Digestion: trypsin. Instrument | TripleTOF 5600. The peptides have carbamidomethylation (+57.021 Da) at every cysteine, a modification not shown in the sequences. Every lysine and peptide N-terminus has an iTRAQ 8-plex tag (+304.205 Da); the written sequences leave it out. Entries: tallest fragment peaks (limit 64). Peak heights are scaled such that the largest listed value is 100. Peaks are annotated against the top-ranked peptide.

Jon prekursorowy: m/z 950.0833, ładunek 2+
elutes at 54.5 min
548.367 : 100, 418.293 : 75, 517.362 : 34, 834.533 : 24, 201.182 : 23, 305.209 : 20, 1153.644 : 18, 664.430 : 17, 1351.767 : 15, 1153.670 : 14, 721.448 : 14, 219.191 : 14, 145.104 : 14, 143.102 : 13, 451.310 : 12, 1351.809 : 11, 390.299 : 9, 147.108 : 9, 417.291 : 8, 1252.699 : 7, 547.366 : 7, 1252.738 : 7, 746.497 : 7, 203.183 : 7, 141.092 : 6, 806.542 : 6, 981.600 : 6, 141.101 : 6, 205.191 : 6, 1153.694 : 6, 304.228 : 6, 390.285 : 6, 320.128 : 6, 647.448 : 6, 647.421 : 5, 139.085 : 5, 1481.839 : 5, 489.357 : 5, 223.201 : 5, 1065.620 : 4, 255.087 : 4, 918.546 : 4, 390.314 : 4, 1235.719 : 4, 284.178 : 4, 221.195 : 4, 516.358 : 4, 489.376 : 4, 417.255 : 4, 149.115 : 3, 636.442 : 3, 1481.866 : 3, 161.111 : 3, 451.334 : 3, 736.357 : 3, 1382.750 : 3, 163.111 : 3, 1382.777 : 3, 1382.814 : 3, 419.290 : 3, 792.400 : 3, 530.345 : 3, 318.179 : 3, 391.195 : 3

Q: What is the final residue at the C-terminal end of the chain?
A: K, lysine.

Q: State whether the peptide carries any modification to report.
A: No, none to report.

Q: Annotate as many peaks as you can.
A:
y1 451.310
y2 548.367
y4 746.497
y6 918.546
y7 1065.620
y9 1235.719
y10 1382.777
y11 1481.866
b1 418.293
b2 517.362
b3 664.430
b4 721.448
b5 834.533
b6 981.600
b8 1153.644
b9 1252.699
b10 1351.767
a1 390.299
a2 489.357
a3 636.442
a5 806.542
int(FGL) 318.179
intact tag 305.209

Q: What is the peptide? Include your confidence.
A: IVFGLFGDVVPK
Match probability: 99%

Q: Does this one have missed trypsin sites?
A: Zero.

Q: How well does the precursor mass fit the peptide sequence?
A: Calculation gives m/z 950.0818, hence an error of +1.6 ppm.